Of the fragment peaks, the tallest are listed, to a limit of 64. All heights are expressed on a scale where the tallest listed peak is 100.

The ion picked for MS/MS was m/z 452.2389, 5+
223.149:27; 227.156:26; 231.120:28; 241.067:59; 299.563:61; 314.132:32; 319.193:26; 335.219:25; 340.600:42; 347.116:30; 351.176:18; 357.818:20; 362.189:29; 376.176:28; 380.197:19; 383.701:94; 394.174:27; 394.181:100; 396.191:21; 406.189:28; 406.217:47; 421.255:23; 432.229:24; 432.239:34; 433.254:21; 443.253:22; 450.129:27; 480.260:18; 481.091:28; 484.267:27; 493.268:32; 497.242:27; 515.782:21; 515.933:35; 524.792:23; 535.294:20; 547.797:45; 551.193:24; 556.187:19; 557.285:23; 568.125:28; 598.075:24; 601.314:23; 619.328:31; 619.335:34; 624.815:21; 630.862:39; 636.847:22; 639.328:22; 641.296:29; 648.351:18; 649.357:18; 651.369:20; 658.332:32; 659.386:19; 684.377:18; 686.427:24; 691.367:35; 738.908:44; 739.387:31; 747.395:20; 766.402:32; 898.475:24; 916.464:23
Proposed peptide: HLEVFSPRNEGKPFPKHTH (confidence 90%)
Theoretical neutral mass: 2256.1552 Da | Error: +1.3 ppm | Explained intensity: 25% | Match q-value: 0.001 | Taxon: Mus musculus
Peak assignments: 394.181 -> y3, 619.328 -> y5, 766.402 -> y6, 383.701 -> y6^2+, 432.229 -> y7^2+, 524.792 -> y9^2+, 380.197 -> b3, 376.176 -> y3-H2O, 601.314 -> y5-H2O, 515.782 -> y9-H2O^2+, 362.189 -> b3-H2O, 624.815 -> b11-H2O^2+, 497.242 -> int PRNE

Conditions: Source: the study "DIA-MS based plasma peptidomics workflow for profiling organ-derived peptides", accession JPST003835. The analysed material came from Mus musculus. Sample conditions: material: plasma; extract: endogenous peptide extract. Digestion enzyme: none used. Tandem mass spectra were obtained on timsTOF HT.